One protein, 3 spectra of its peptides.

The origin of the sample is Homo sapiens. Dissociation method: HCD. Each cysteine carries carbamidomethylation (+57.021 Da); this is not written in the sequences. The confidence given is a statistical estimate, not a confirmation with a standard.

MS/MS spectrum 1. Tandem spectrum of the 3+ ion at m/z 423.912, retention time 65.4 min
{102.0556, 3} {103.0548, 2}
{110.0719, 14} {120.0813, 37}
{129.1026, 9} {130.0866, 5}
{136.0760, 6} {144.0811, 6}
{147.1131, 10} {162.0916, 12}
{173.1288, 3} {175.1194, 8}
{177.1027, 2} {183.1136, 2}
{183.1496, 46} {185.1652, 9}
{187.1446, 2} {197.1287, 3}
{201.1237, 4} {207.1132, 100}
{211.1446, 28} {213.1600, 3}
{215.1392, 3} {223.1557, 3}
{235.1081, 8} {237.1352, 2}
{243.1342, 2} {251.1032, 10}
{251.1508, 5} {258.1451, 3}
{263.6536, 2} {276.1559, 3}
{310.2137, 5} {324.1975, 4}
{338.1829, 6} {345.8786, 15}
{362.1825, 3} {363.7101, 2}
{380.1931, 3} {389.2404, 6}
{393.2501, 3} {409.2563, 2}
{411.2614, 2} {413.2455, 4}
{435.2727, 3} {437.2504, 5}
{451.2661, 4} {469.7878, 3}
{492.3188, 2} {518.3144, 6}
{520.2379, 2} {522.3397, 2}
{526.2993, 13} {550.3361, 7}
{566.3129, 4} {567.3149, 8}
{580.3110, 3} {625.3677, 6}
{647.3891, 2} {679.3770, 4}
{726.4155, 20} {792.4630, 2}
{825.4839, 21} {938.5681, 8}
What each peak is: 147.1131 = y1 +K, 276.1559 = y2 +E, 389.2404 = y3 +L, 526.2993 = y4 +H, 263.6536 = y4++, 625.3677 = y5 +V, 726.4155 = y6 +T, 363.7101 = y6++, 825.4839 = y7 +V, 413.2455 = y7++, 938.5681 = y8 +L, 469.7878 = y8++, 518.3144 = y9++ +P, 345.8786 = y9+++, 235.1081 = b2 +SF, 129.1026 = y1-H2O, 130.0866 = y1-NH3, 258.1451 = y2-H2O, 207.1132 = a2, 173.1288 = internal VT-CO, 183.1136 = internal VT-H2O, 183.1496 = internal PL-CO, 185.1652 = internal LV-CO, 201.1237 = internal VT, 211.1446 = internal PL, 213.1600 = internal LV, 215.1392 = internal LE-CO, 223.1557 = internal HL-CO, 237.1352 = internal VH, 243.1342 = internal LE, 251.1508 = internal HL, 310.2137 = internal PLV, 338.1829 = internal TVH, 362.1825 = internal HLE-H2O, 380.1931 = internal HLE, 411.2614 = internal PLVT, 437.2504 = internal VTVH, 451.2661 = internal TVHL, 647.3891 = internal PLVTVH, 102.0556 = immonium E, 110.0719 = immonium H, 120.0813 = immonium F
Candidates: {"SFPLVTVHLEK": 0.99}

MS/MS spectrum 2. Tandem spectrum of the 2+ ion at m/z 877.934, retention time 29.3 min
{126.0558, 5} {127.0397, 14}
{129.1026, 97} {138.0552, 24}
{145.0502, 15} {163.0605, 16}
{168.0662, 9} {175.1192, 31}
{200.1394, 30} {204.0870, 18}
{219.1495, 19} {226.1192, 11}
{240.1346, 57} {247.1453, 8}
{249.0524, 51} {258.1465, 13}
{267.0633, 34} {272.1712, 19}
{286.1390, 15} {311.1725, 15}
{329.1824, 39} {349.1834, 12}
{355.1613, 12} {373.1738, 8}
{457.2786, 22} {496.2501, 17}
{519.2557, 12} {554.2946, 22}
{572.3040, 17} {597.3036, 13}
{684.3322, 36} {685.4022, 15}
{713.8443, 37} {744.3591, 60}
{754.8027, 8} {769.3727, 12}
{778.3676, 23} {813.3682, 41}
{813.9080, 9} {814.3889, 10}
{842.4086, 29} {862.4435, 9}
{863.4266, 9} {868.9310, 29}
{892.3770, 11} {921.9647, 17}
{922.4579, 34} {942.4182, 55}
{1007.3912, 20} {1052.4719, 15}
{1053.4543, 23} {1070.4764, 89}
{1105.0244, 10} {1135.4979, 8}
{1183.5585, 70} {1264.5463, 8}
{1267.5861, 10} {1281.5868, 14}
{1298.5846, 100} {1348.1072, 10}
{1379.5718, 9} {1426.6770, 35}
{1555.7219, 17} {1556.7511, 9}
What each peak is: 175.1192 = y1 +R, 349.1834 = y3 +SS, 496.2501 = y4 +F, 597.3036 = y5 +T, 684.3322 = y6 +S, 813.3682 = y7 +E, 942.4182 = y8 +E, 1070.4764 = y9 +Q, 1183.5585 = y10 +I, 1298.5846 = y11 +D, 1426.6770 = y12 +K, 713.8443 = y12++, 1555.7219 = y13 +E, 778.3676 = y13++, 842.4086 = y14++ +K, 200.1394 = b2 +AK, 329.1824 = b3 +E, 457.2786 = b4 +K, 572.3040 = b5 +D, 1052.4719 = y9-H2O, 1053.4543 = y9-NH3, 311.1725 = b3-H2O, 554.2946 = b5-H2O, 868.9310 = p-H2O++, 240.1346 = internal KE-H2O, 258.1465 = internal KE, 355.1613 = internal EKD-H2O, 373.1738 = internal EKD
Candidates: {"AKEKDIQEESTFSSR": 0.99}

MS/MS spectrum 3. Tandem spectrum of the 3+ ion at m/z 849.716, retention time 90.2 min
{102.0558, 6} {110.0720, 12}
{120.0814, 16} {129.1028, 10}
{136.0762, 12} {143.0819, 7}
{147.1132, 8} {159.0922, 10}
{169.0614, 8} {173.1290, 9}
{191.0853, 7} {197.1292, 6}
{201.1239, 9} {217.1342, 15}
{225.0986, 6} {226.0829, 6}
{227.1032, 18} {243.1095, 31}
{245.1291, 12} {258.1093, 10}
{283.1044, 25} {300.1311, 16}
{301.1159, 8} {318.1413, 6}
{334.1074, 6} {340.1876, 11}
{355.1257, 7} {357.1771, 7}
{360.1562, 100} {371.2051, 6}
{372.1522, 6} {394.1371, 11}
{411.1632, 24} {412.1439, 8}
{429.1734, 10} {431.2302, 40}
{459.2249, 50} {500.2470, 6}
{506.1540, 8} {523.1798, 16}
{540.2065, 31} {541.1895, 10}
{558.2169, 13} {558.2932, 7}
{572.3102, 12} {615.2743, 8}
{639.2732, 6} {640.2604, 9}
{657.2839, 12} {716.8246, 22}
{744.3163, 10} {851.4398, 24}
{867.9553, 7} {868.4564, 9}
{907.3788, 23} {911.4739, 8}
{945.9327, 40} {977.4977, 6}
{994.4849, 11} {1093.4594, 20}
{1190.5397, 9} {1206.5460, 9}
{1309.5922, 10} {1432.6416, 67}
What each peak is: 243.1095 = y2 +HS, 371.2051 = y3 +K, 500.2470 = y4 +E, 615.2743 = y5 +D, 744.3163 = y6 +E, 907.3788 = y7 +Y, 1093.4594 = y8 +W, 1206.5460 = y9 +L, 1432.6416 = y11 +PE, 716.8246 = y11++, 945.9327 = y15++, 301.1159 = b3 +EGN, 429.1734 = b4 +Q, 558.2169 = b5 +E, 657.2839 = b6 +V, 225.0986 = y2-H2O, 169.0614 = b2-H2O, 283.1044 = b3-H2O, 411.1632 = b4-H2O, 412.1439 = b4-NH3, 540.2065 = b5-H2O, 541.1895 = b5-NH3, 639.2732 = b6-H2O, 640.2604 = b6-NH3, 102.0558 = a1, 197.1292 = internal VP, 217.1342 = internal PF-CO, 227.1032 = internal PE, 245.1291 = internal PF, 258.1093 = internal QE, 300.1311 = internal GNQ, 340.1876 = internal PEL, 357.1771 = internal QEV, 360.1562 = internal PFD, 372.1522 = internal NQE, 459.2249 = internal VPFD, 110.0720 = immonium H, 120.0814 = immonium F, 136.0762 = immonium Y, 159.0922 = immonium W
Candidates: {"EGNQEVPFDVPELWYEDEKHS": 0.99}

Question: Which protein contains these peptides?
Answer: Leucine-rich PPR motif-containing protein, mitochondrial (LRPPRC, P42704).

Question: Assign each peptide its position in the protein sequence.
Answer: AKEKDIQEESTFSSR (63-77), SFPLVTVHLEK (825-835), EGNQEVPFDVPELWYEDEKHS (1002-1022).

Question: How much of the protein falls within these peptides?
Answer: The protein has 1394 residues and they cover 47 of them (3%).